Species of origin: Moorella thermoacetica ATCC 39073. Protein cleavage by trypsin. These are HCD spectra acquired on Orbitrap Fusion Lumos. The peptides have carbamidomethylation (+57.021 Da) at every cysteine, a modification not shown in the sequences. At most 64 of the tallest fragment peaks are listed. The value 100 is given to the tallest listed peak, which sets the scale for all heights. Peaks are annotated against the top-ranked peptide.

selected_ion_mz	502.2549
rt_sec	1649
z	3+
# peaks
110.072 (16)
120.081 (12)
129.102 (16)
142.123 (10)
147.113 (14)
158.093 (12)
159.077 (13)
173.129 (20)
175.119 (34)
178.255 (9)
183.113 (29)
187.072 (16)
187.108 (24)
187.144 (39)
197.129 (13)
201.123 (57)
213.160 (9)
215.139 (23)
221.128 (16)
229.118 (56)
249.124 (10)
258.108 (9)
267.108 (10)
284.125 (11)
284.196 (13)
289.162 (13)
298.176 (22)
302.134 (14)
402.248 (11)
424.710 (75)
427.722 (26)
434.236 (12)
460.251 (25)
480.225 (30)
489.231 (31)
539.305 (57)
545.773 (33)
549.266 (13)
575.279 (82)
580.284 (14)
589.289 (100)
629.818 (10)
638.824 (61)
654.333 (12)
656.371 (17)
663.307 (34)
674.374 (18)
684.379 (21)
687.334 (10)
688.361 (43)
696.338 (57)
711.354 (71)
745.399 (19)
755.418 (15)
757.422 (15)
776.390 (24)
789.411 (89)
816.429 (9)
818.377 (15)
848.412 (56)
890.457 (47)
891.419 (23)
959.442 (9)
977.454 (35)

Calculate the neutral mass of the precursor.
Subtract 1.00728 from the m/z and multiply the result by 3: 1503.743 Da.

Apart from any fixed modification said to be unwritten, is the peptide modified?
None to report.

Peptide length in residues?
Residue count: 13.

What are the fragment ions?
110.072 [imm H]; 158.093 [y1-17]; 175.119 [y1]; 187.108 [VS internal]; 201.123 [a2]; 229.118 [b2]; 267.108 [EH internal]; 284.125 [DVS-18 internal]; 289.162 [y2]; 302.134 [DVS internal]; 402.248 [y3]; 424.710 [y7^2]; 480.225 [y8-18^2]; 489.231 [y8^2]; 539.305 [y4]; 545.773 [y9^2]; 580.284 [y10-18^2]; 589.289 [y10^2]; 629.818 [y11-18^2]; 638.824 [y11^2]; 654.333 [y5]; 687.334 [y12-18^2]; 696.338 [y12^2]; 711.354 [y6]; 776.390 [b7-18]; 848.412 [y7]; 959.442 [y8-18]; 977.454 [y8]

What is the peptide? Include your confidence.
LDVSIEHGDHINR
Confidence in the match: high, 99%
Alternative assignments: nothing close

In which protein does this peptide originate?
Ribosome-binding factor A (rbfA, Q2RJM4), residues 97 to 109 (shared; other genes: 1).